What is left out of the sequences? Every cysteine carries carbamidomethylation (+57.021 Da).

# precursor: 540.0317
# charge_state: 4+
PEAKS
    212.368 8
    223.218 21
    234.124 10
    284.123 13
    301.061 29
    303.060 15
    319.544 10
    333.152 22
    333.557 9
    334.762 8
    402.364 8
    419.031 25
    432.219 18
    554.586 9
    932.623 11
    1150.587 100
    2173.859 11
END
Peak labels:
y10	1150.587
b3	333.152
b4	432.219
PAD internal	284.123
a2	234.124
Assignment: NFAVIEGYIPADMEGKFKK (confidence 60%)

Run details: Origin (species): Nitrososphaera viennensis EN76. Sample details: strain: EN76; material: cells; treatment: copper limitation (TETA chelator); time: 13 days; extract: TRIzol protein extract. The proteins were cleaved with trypsin. Spectra from Q Exactive Plus. Processing: isotope clusters collapsed and converted to charge 1; other peaks left as measured.